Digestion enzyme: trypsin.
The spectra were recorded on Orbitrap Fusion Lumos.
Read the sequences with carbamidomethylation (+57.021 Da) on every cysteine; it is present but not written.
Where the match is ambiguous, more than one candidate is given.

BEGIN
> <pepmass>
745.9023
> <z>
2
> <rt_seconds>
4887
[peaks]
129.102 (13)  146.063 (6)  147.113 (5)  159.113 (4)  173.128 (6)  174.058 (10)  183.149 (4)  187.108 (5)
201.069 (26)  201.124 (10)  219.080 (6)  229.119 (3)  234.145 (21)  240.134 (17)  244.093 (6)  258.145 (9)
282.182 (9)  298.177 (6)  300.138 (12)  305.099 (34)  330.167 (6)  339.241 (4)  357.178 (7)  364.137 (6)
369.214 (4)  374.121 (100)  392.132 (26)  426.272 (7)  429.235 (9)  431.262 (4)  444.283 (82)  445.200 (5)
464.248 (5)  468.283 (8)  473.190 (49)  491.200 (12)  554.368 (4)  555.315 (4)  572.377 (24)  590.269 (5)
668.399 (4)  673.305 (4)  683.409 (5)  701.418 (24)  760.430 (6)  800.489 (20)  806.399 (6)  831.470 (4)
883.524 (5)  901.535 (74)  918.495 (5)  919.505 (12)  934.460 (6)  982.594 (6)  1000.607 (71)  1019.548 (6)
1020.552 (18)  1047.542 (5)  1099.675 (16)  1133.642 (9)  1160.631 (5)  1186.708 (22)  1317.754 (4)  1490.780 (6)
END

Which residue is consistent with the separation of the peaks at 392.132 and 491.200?
A difference of 99.068 is observed; it matches valine (V), residue mass 99.068.

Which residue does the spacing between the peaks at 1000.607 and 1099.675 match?
Observed 99.068, residue mass 99.068, matched to valine (V).

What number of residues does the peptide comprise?
A total of 13 residues.

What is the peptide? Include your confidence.
[+42.0106]-MMSVVTVEKPISK
Reliability: 99%

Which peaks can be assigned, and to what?
374.121 [b3-H2O], 444.283 [y4], 901.535 [y8], 1000.607 [y9], 473.190 [b4-H2O], 305.099 [b2], 201.069 [internal MS-H2O], 392.132 [b3], 701.418 [y6], 572.377 [y5], 1186.708 [y11], 234.145 [y2], 800.489 [y7], 240.134 [internal EK-H2O], 1099.675 [y10], 129.102 [y1-H2O], 491.200 [b4], 201.124 [internal VT], 174.058 [b1], 429.235 [internal VTVE], 258.145 [internal EK], 468.283 [internal EKPI], 426.272 [y4-H2O], 146.063 [a1], 330.167 [internal TVE], 219.080 [internal MS], 298.177 [internal PIS], 982.594 [y9-H2O], 364.137 [a3], 173.128 [internal VT-CO], 683.409 [y6-H2O], 187.108 [internal SV], 590.269 [b5], 147.113 [y1], 883.524 [y8-H2O], 673.305 [b6-H2O], 1317.754 [y12], 554.368 [y5-H2O], 159.113 [internal SV-CO], 339.241 [internal KPI], 229.119 [internal VE]
Probable second peptide in the scan: QDLLTSAGVTLAGSR, charge 2, m/z 744.90; its peaks: 244.093 [b2], 357.178 [b3], 760.430 [y8], 831.470 [y9], 1019.548 [y11]